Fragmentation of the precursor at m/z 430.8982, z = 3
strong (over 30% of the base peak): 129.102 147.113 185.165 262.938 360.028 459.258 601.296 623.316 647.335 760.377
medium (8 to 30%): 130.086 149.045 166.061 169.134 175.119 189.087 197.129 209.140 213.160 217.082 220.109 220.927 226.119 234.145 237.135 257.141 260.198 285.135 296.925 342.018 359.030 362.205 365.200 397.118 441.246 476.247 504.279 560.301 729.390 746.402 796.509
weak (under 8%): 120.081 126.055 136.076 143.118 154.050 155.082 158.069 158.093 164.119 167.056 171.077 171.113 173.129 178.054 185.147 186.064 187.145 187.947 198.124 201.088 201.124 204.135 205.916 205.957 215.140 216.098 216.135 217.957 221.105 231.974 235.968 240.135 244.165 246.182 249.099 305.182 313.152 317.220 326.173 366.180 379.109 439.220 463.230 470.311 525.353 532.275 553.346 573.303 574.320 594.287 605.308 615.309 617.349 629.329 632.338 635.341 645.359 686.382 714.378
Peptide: VPVEHPQAAGASK (90%)
Elemental formula: C56H91N17O18 | Error: -0.0 ppm | Order taken from the database: V1-P2, V3-H5
Fragment annotation: 147.113 y(1), 129.102 y(1)-H2O, 729.390 y(8), 130.086 y(1)-NH3, 234.145 y(2), 169.134 a(2), 504.279 y(6), 362.205 y(4), 365.200 y(8) 2+, 197.129 b(2), 305.182 y(3), 615.309 y(7)-NH3, 216.135 y(2)-H2O, 632.338 y(7)

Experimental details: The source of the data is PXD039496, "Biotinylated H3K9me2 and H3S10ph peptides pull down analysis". The origin of the sample is Mus musculus. Experimental condition: strain: EGFP-SSC cell line; material: spermatogonial stem cell lysate; treatment: H3K9me2 peptide bait; time: 48 h differentiation co-culture; extract: biotin-streptavidin peptide pull-down, on-bead digest. Proteins were cut into peptides with trypsin. Acquisition was done on Orbitrap Fusion Lumos. Fragments with a clear isotope pattern were recalculated as singly charged ions.